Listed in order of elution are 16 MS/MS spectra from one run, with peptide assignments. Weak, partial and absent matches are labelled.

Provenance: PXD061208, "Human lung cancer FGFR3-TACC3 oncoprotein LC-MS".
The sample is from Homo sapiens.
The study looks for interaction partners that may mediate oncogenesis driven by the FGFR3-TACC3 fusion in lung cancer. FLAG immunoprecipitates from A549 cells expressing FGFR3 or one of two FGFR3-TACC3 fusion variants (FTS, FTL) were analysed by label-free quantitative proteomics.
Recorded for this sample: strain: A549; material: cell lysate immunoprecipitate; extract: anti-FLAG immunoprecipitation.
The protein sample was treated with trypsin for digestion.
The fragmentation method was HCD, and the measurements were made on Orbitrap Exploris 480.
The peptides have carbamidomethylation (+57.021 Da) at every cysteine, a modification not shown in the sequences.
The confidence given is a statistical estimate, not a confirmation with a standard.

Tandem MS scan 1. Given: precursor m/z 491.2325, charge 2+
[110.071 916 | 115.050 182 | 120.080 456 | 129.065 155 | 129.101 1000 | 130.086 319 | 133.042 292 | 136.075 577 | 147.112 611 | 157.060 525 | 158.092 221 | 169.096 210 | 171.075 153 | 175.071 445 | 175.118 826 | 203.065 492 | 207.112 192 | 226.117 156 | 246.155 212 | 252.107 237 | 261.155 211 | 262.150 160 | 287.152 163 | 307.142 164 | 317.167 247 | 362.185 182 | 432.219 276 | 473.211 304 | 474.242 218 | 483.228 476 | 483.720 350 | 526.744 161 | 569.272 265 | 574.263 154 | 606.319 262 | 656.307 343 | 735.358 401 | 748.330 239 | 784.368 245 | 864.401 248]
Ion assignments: 147.112 -> y1 | 261.155 -> y2 | 129.101 -> y1-H2O | 130.086 -> y1-NH3 | 136.075 -> imm. Y
Suggested sequence: QTYEQANK - 0.90
Theoretical neutral mass: 980.4563 Da | Error: -6.0 ppm | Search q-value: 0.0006 | Protein: Disks large homolog 3 (DLG3, Q92796) | Stretches of unproven order: Q1-A6

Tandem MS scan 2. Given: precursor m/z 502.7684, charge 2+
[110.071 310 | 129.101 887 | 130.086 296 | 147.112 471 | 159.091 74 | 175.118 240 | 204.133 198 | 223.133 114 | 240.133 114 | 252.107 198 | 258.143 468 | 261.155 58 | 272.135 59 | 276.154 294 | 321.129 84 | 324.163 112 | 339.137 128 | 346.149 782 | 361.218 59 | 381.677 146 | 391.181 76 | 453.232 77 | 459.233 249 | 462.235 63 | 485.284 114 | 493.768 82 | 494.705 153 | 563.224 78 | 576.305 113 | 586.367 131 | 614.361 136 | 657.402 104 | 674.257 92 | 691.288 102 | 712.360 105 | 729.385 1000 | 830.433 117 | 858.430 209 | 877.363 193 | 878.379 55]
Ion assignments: 147.112 -> y1 | 276.154 -> y2 | 391.181 -> y3 | 614.361 -> b6 | 729.385 -> b7 | 858.430 -> b8 | 129.101 -> y1-H2O | 130.086 -> y1-NH3 | 258.143 -> y2-H2O | 712.360 -> b7-NH3 | 586.367 -> a6 | 830.433 -> a8 | 493.768 -> prec-H2O^2
Suggested sequence: RAATTLDEK - 0.60; else RVKTEDEK - 0.30
The fragments do not clearly separate these candidates.

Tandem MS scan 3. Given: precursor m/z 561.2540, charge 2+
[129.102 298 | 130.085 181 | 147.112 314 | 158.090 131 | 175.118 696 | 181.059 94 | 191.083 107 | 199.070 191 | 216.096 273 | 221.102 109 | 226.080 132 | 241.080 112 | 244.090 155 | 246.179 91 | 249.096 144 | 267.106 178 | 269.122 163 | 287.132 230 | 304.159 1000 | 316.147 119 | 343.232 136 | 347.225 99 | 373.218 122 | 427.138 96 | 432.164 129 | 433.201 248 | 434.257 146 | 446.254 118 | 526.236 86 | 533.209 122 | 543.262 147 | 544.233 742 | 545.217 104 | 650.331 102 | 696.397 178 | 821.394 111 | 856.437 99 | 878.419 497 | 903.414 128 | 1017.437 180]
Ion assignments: 147.112 -> y1 | 347.225 -> y3 | 434.257 -> y4 | 650.331 -> y6 | 821.394 -> y8 | 878.419 -> y9 | 244.090 -> b2 | 129.102 -> y1-H2O | 130.085 -> y1-NH3 | 226.080 -> b2-H2O | 216.096 -> a2
Suggested sequence: NEGGNSESSLK - 0.99
Theoretical neutral mass: 1120.4996 Da | Error: -5.5 ppm | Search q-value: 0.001 | Protein: MAX gene-associated protein (MGA, Q8IWI9) | Stretches of unproven order: N1-E2, G4-N5, S6-E7, S9-L10

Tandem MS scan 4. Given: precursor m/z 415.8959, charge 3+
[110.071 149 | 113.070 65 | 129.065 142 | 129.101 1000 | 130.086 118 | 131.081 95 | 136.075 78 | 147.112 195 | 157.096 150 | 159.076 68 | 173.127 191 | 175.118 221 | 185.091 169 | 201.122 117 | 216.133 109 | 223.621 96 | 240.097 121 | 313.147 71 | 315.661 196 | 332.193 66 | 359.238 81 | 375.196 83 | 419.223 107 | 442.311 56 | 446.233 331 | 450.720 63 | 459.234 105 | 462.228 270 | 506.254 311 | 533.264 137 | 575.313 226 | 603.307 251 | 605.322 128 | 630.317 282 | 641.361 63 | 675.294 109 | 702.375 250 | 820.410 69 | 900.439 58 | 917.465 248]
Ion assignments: 147.112 -> y1 | 332.193 -> y3 | 419.223 -> y4 | 506.254 -> y5 | 605.322 -> y6 | 820.410 -> y8 | 917.465 -> y9 | 459.234 -> y9^2 | 201.122 -> b2 | 641.361 -> b6 | 129.101 -> y1-H2O | 130.086 -> y1-NH3 | 900.439 -> y9-NH3 | 450.720 -> y9-NH3^2 | 173.127 -> a2 | 313.147 -> PSQ internal
Suggested sequence: LSKPSQVSSGQK - 0.99
Theoretical neutral mass: 1244.6725 Da | Error: -5.3 ppm | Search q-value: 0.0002 | Protein: Ribosome biogenesis protein BMS1 homolog (BMS1, Q14692) | Stretches of unproven order: L1-S2, S5-Q6, G10-Q11

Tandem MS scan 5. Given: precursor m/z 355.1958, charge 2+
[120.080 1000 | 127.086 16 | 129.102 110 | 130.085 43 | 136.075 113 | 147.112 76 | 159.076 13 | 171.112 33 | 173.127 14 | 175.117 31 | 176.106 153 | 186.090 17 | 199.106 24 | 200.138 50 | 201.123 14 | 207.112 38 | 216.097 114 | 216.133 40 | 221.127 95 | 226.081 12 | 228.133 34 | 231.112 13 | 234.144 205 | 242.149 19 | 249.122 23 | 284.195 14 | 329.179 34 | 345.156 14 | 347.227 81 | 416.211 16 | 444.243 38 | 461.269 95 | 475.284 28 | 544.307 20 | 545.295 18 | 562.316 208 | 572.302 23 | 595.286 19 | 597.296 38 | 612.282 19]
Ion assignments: 147.112 -> y1 | 234.144 -> y2 | 347.227 -> y3 | 562.316 -> y6 | 129.102 -> y1-H2O | 130.085 -> y1-NH3 | 216.133 -> y2-H2O | 201.123 -> y4-NH3^2 | 544.307 -> y6-H2O | 545.295 -> y6-NH3 | 345.156 -> b4-H2O | 159.076 -> SA internal | 216.097 -> GSA internal | 329.179 -> GSAI internal | 120.080 -> imm. F
Suggested sequence: FGSAISK - 0.70

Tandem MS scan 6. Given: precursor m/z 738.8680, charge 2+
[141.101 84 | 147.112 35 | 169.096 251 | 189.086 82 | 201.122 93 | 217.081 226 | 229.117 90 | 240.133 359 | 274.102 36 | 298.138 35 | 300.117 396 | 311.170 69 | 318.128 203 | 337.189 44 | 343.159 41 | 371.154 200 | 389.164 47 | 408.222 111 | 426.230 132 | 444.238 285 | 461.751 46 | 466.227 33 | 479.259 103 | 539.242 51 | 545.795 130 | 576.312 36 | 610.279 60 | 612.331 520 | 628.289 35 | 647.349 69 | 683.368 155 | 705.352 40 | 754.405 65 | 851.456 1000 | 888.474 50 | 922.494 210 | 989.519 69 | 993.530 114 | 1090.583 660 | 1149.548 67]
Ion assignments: 147.112 -> y1 | 888.474 -> y8 | 989.519 -> y9 | 1149.548 -> y10 | 229.117 -> b2 | 201.122 -> a2
Suggested sequence: EVVCTTQNTPTVK - 0.90
Theoretical neutral mass: 1475.7290 Da | Error: -5.1 ppm | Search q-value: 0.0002 | Protein: RecQ-like DNA helicase BLM (BLM, P54132) | Stretches of unproven order: E1-V2, T6-V12

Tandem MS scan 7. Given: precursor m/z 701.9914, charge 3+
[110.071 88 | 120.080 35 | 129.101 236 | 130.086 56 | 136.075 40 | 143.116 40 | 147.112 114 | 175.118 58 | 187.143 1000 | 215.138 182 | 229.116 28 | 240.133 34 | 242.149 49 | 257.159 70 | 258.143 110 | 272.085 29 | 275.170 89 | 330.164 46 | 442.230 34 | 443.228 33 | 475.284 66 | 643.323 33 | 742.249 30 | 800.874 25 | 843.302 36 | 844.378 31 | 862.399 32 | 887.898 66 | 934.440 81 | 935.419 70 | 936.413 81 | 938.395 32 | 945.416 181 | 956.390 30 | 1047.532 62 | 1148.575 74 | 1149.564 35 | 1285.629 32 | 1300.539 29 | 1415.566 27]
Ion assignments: 147.112 -> y1 | 275.170 -> y2 | 475.284 -> y4 | 934.440 -> y8 | 1047.532 -> y9 | 1148.575 -> y10 | 1285.629 -> y11 | 643.323 -> y11^2 | 800.874 -> y14^2 | 887.898 -> y16^2 | 945.416 -> y17^2 | 215.138 -> b2 | 330.164 -> b3 | 956.390 -> b9 | 129.101 -> y1-H2O | 130.086 -> y1-NH3 | 257.159 -> y2-H2O | 258.143 -> y2-NH3 | 936.413 -> y17-H2O^2 | 187.143 -> a2 | 229.116 -> LD internal | 242.149 -> IQ internal | 110.071 -> imm. H
Suggested sequence: TLDSSAEDHTLSEQDSIQK - 0.99
Theoretical neutral mass: 2102.9604 Da | Error: -3.8 ppm | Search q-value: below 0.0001 | Protein: Myoneurin (MYNN, Q9NPC7) | Stretches of unproven order: T1-L2, A6-D8, S12-D15, S16-I17

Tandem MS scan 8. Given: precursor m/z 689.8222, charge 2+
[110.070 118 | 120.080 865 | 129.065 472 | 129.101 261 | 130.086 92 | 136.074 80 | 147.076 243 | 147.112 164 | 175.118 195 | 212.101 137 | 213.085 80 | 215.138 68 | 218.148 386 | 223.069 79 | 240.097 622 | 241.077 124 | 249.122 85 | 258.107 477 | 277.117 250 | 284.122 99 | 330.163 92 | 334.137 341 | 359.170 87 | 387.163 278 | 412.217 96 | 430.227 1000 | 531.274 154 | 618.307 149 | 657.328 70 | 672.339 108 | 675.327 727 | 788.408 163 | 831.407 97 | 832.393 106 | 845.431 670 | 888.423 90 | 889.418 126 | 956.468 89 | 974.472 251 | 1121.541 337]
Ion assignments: 147.112 -> y1 | 218.148 -> y2 | 430.227 -> y4 | 531.274 -> y5 | 618.307 -> y6 | 675.327 -> y7 | 788.408 -> y8 | 845.431 -> y9 | 974.472 -> y10 | 1121.541 -> y11 | 258.107 -> b2 | 129.101 -> y1-H2O | 130.086 -> y1-NH3 | 412.217 -> y4-H2O | 956.468 -> y10-H2O | 240.097 -> b2-H2O | 387.163 -> b3-H2O | 213.085 -> PD internal | 249.122 -> FE-CO internal | 277.117 -> FE internal | 284.122 -> PDA internal | 334.137 -> FEG internal | 120.080 -> imm. F
Suggested sequence: EQFEGLGSTPDAK - 0.99
Theoretical neutral mass: 1377.6412 Da | Error: -8.2 ppm | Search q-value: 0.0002 | Protein: E3 ubiquitin-protein ligase RNF169 (RNF169, Q8NCN4) | Stretches of unproven order: E1-Q2, P10-D11

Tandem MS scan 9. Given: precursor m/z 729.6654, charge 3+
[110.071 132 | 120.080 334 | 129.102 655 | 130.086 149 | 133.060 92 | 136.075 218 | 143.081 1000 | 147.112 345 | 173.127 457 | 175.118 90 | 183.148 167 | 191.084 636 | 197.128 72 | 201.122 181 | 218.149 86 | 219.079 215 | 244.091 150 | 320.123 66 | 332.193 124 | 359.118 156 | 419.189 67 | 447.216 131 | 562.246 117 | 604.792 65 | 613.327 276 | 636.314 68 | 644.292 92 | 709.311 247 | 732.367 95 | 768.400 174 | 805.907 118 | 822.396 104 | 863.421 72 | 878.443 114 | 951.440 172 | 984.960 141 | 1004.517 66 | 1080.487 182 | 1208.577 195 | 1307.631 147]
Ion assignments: 147.112 -> y1 | 218.149 -> y2 | 332.193 -> y3 | 447.216 -> y4 | 562.246 -> y5 | 709.311 -> y6 | 822.396 -> y7 | 951.440 -> y8 | 1080.487 -> y9 | 1208.577 -> y10 | 604.792 -> y10^2 | 1307.631 -> y11 | 732.367 -> y13^2 | 805.907 -> y14^2 | 863.421 -> y15^2 | 984.960 -> y17^2 | 219.079 -> b2 | 129.102 -> y1-H2O | 130.086 -> y1-NH3 | 201.122 -> y2-NH3 | 191.084 -> a2 | 244.091 -> DQ internal | 320.123 -> DFG internal | 359.118 -> DQD internal | 419.189 -> DFGV internal | 120.080 -> imm. F
Suggested sequence: SMDQDFGVVKEEIFDDNAK - 0.99
Theoretical neutral mass: 2185.9838 Da | Error: -4.3 ppm | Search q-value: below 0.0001 | Stretches of unproven order: S1-M2, D3-Q4, G7-V8

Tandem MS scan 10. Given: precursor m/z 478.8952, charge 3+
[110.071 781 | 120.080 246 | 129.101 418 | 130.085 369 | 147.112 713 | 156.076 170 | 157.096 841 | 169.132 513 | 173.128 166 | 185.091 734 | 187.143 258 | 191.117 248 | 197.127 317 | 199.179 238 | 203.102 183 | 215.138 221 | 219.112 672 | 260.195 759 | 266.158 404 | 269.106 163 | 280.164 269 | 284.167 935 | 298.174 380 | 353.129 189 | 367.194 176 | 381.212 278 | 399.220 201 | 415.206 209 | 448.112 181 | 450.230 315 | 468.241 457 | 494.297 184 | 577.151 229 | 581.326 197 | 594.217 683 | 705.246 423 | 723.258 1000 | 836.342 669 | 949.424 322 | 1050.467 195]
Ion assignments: 147.112 -> y1 | 284.167 -> y2 | 836.342 -> b7 | 949.424 -> b8 | 1050.467 -> b9 | 129.101 -> y1-H2O | 130.085 -> y1-NH3 | 110.071 -> imm. H | 120.080 -> imm. F
Suggested sequence: ACNQFTNLTTHK - 0.90
Theoretical neutral mass: 1433.6721 Da | Error: -5.8 ppm | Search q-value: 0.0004 | Protein: Zinc finger protein 681 (ZNF681, Q96N22) | Stretches of unproven order: A1-N7

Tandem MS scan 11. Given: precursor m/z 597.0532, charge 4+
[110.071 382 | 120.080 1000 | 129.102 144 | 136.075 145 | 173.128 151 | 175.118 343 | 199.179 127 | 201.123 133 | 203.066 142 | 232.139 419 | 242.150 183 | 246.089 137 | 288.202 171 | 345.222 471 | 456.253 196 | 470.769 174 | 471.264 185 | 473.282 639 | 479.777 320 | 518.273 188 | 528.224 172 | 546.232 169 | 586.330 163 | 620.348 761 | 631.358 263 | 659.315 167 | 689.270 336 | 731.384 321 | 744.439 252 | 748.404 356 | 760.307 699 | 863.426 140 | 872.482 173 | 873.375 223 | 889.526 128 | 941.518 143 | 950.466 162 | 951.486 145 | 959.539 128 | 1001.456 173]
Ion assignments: 175.118 -> y1 | 232.139 -> y2 | 345.222 -> y3 | 473.282 -> y4 | 620.348 -> y5 | 748.404 -> y6 | 863.426 -> y7 | 950.466 -> y8 | 889.526 -> b8 | 456.253 -> y4-NH3 | 731.384 -> y6-NH3 | 518.273 -> b5-NH3 | 631.358 -> b6-NH3 | 744.439 -> b7-NH3 | 872.482 -> b8-NH3 | 959.539 -> b9-NH3 | 479.777 -> b9-H2O^2 | 586.330 -> b11-H2O^2 | 203.066 -> DS internal | 242.150 -> LQ internal | 246.089 -> NM internal | 110.071 -> imm. H | 120.080 -> imm. F
Suggested sequence: QGVLHLLQSVNMDSDQFQLGR - 0.90
Theoretical neutral mass: 2384.1907 Da | Error: -2.9 ppm | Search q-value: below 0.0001 | Protein: Unconventional myosin-Ie (MYO1E, Q12965) | Stretches of unproven order: Q1-Q8, S9-D13

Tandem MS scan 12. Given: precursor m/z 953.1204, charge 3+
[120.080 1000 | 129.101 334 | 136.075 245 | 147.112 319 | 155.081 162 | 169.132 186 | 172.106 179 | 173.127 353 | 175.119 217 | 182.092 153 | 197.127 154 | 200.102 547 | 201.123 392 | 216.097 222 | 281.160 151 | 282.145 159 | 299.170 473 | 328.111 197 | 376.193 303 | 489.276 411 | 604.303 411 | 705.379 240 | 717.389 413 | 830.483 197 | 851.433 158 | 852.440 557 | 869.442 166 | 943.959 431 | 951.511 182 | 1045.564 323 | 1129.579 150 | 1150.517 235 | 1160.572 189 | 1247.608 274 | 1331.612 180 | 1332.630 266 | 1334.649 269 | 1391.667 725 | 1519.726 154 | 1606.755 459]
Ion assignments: 147.112 -> y1 | 705.379 -> y6 | 852.440 -> y7 | 951.511 -> y8 | 201.123 -> b2 | 1150.517 -> b10 | 1606.755 -> b14 | 129.101 -> y1-H2O | 173.127 -> a2 | 120.080 -> imm. F | 136.075 -> imm. Y
Suggested sequence: TVLNVTDEYDLLDDGGDAVFSQLTEK - 0.90
Theoretical neutral mass: 2856.3553 Da | Error: -5.6 ppm | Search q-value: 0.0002 | Protein: 3'-5' RNA helicase YTHDC2 (YTHDC2, Q9H6S0) | Stretches of unproven order: T1-V2, L3-D10, L11-D14, G15-A18, S21-E25

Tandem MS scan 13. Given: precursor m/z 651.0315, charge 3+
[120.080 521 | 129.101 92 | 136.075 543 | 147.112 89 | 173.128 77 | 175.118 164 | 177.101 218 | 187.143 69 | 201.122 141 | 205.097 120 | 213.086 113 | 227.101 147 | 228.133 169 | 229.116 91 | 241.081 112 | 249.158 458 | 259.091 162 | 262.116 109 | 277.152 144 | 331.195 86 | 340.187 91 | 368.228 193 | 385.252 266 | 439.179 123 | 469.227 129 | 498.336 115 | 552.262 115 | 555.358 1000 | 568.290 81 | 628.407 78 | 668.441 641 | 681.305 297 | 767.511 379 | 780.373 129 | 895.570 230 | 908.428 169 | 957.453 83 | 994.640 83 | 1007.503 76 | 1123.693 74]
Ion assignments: 175.118 -> y1 | 385.252 -> y3 | 498.336 -> y4 | 555.358 -> y5 | 668.441 -> y6 | 767.511 -> y7 | 895.570 -> y8 | 994.640 -> y9 | 277.152 -> b2 | 957.453 -> b8 | 368.228 -> y3-NH3 | 249.158 -> a2 | 201.122 -> EV-CO internal | 213.086 -> PD internal | 227.101 -> PE internal | 228.133 -> VQ internal | 229.116 -> EV internal | 340.187 -> PEL internal | 439.179 -> PDPE internal | 469.227 -> PELE internal | 552.262 -> PDPEL internal | 681.305 -> PDPELE internal | 136.075 -> imm. Y
Suggested sequence: IYPDPELEVQVLGLPIR - 0.99
Theoretical neutral mass: 1950.0826 Da | Error: -5.1 ppm | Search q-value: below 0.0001 | Protein: TNF receptor-associated factor 4 (TRAF4, Q9BUZ4) | Stretches of unproven order: I1-Y2, P3-E8, P15-I16

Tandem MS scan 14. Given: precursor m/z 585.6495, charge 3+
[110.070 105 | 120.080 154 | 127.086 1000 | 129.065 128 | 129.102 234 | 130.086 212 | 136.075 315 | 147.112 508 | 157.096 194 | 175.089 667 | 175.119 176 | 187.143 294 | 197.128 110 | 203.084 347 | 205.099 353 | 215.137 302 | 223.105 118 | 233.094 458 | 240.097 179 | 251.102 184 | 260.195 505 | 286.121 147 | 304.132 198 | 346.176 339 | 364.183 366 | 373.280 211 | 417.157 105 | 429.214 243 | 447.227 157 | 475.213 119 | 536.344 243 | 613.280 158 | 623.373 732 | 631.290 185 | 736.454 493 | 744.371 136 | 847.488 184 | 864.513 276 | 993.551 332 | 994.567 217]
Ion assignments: 147.112 -> y1 | 260.195 -> y2 | 373.280 -> y3 | 187.143 -> y3^2 | 536.344 -> y4 | 623.373 -> y5 | 736.454 -> y6 | 864.513 -> y7 | 993.551 -> y8 | 203.084 -> b2 | 304.132 -> b3 | 129.102 -> y1-H2O | 130.086 -> y1-NH3 | 847.488 -> y7-NH3 | 286.121 -> b3-H2O | 417.157 -> b4-H2O | 631.290 -> b6-H2O | 744.371 -> b7-H2O | 175.089 -> a2 | 197.128 -> LT-H2O internal | 205.099 -> MT-CO internal | 215.137 -> LT internal | 223.105 -> SY-CO internal | 233.094 -> MT internal | 251.102 -> SY internal | 346.176 -> TML internal | 364.183 -> LSY internal | 447.227 -> TMLT internal | 136.075 -> imm. Y
Suggested sequence: AMTMLTIEQLSYLLK - 0.99
Theoretical neutral mass: 1753.9358 Da | Error: -5.2 ppm | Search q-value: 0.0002 | Protein: MYND-type zinc finger-containing chromatin reader ZMYND8 (ZMYND8, Q9ULU4) | Stretches of unproven order: A1-M2, M4-I7

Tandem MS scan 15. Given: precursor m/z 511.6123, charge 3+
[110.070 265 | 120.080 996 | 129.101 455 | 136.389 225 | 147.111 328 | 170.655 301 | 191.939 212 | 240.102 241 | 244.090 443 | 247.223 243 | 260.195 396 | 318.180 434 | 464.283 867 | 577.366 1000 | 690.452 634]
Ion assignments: 147.111 -> y1 | 260.195 -> y2 | 464.283 -> y4 | 577.366 -> y5 | 690.452 -> y6 | 244.090 -> b2 | 129.101 -> y1-H2O | 318.180 -> LGF internal | 120.080 -> imm. F
Suggested sequence: NESNLGDLLLGFLK - 0.90
Theoretical neutral mass: 1531.8246 Da | Error: -6.2 ppm | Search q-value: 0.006 | Protein: Poly(A) RNA polymerase GLD2 (TENT2, Q6PIY7) | Stretches of unproven order: N1-E2, S3-L8, G11-F12

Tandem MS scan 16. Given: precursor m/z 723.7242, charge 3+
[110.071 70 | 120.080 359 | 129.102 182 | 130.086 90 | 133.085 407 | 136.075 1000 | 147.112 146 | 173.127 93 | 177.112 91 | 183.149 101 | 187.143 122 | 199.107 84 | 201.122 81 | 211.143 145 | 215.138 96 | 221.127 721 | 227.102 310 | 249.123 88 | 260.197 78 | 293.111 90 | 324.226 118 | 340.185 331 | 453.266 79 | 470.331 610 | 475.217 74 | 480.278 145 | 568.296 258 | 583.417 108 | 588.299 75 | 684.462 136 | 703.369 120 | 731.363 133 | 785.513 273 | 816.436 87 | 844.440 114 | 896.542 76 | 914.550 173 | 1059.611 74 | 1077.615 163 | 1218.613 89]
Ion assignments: 147.112 -> y1 | 260.197 -> y2 | 187.143 -> y3^2 | 470.331 -> y4 | 583.417 -> y5 | 684.462 -> y6 | 785.513 -> y7 | 914.550 -> y8 | 1077.615 -> y9 | 249.123 -> b2 | 475.217 -> b4 | 588.299 -> b5 | 129.102 -> y1-H2O | 130.086 -> y1-NH3 | 896.542 -> y8-H2O | 1059.611 -> y9-H2O | 221.127 -> a2 | 183.149 -> LP-CO internal | 199.107 -> PE-CO internal | 211.143 -> LP internal | 215.138 -> TL internal | 227.102 -> PE internal | 293.111 -> YE internal | 324.226 -> LPL internal | 340.185 -> PEI internal | 453.266 -> PEII internal | 568.296 -> PEIID internal | 731.363 -> PEIIDY internal | 120.080 -> imm. F | 136.075 -> imm. Y
Suggested sequence: TFPEIIDYLYETTLPLLK - 0.99
Theoretical neutral mass: 2168.1657 Da | Error: -6.9 ppm | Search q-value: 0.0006 | Protein: Transcription termination factor 1 (TTF1, Q15361) | Stretches of unproven order: T1-F2, P3-E4, I6-L9